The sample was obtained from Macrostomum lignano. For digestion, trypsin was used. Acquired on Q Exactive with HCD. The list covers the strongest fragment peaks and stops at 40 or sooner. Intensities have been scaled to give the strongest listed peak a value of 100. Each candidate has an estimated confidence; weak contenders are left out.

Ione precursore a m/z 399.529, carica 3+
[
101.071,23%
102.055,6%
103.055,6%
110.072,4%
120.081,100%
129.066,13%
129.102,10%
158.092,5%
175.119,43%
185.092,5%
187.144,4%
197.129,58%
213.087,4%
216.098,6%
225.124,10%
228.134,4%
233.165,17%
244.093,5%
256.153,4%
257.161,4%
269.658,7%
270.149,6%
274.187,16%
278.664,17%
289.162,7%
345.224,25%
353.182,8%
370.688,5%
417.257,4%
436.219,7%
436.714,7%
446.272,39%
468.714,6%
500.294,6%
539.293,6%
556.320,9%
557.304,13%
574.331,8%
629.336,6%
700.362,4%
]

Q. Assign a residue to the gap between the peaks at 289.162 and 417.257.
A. They sit 128.095 apart, and that matches lysine (K) (residue mass 128.095).

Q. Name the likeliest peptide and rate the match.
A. FLNEEM[Oxidation]KNR (prob. 0.98)

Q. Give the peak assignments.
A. [(120.081, "Imm-F"), (175.119, "y1"), (233.165, "a2"), (289.162, "y2"), (436.714, "y7-64^2"), (629.336, "y5-64"), (500.294, "y4-64"), (102.055, "Imm-E"), (468.714, "y7^2"), (158.092, "y1-17"), (417.257, "y3")]

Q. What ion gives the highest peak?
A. It is Imm-F at m/z 120.081: the immonium ion of phenylalanine.